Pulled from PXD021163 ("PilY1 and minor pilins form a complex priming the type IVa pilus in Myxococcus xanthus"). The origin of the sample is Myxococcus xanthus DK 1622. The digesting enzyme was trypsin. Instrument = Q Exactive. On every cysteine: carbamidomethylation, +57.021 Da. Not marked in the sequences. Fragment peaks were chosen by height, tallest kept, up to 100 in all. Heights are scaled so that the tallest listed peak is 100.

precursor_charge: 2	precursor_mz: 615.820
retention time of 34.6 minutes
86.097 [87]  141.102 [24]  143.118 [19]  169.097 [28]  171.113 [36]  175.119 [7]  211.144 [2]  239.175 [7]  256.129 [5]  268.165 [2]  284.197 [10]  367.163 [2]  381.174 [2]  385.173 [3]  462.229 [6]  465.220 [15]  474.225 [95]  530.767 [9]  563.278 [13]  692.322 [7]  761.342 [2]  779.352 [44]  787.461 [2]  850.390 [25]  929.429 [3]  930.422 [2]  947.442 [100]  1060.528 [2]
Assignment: GLLPASETGTER
How sure: very high
Modified residues: none | Molecular formula: C51H87N15O20 | Monoisotopic mass: 1229.6252 Da | Backbone bonds with an ion: 8 of 11 | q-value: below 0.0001 | Order not shown by the fragments: G1-L2, G9-E11
Ion assignments:
m/z 175.119: y1+
m/z 462.229: y4+
m/z 563.278: y5+
m/z 692.322: y6+
m/z 779.352: y7+
m/z 850.390: y8+
m/z 947.442: y9+
m/z 474.225: y9++
m/z 1060.528: y10+
m/z 530.767: y10++
m/z 171.113: b2+
m/z 284.197: b3+
m/z 761.342: y7-H2O+
m/z 381.174: y7-H2O++
m/z 929.429: y9-H2O+
m/z 930.422: y9-NH3+
m/z 465.220: y9-H2O++
m/z 143.118: a2+
m/z 141.102: internal-PA-CO
m/z 169.097: internal-PA
m/z 211.144: internal-LP
m/z 256.129: internal-PAS
m/z 385.173: internal-PASE
m/z 86.097: immonium L/I